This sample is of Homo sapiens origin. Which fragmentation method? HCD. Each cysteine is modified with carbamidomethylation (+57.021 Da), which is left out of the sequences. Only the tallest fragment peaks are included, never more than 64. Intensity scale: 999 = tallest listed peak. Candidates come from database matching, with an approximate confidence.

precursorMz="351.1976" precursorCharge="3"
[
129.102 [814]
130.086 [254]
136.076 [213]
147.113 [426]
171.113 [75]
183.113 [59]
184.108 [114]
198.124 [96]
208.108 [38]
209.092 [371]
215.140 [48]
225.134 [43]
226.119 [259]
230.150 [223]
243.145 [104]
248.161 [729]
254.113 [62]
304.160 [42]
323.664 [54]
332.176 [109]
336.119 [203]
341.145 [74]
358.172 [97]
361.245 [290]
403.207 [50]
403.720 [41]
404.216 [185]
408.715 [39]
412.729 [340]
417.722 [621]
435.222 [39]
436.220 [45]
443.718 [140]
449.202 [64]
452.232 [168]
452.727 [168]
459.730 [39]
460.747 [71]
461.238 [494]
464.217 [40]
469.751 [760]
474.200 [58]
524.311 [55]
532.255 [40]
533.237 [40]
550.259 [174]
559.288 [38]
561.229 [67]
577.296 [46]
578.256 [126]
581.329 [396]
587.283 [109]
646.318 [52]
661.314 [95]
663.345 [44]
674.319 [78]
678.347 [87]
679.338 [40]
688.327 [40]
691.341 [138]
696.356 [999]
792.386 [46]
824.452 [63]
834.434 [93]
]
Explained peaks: y1 147.113; y2 248.161; y3 361.245; y4 524.311; y5 581.329; y6 696.356; y7 824.452; y7++ 412.729; y8++ 469.751; b6 691.341; y1-H2O 129.102; y1-NH3 130.086; y2-H2O 230.150; y6-H2O 678.347; y7-H2O++ 403.720; y7-NH3++ 404.216; y8-H2O++ 460.747; y8-NH3++ 461.238; b6-NH3 674.319; a6 663.345; int(IT) 215.140; int(NK) 243.145; int(DGY) 336.119; int(NKD) 358.172; int(GYIT) 435.222; int(DGYI) 449.202; int(KDGY) 464.217; Y immonium 136.076
Plausible peptides: {"INKDGYITK": "99%"}
Mods: none; Monoisotopic mass: 1050.5710 Da; Mass error: +0.0 ppm; Backbone bonds with an ion: 8 of 8; Residues whose order the peaks leave open: none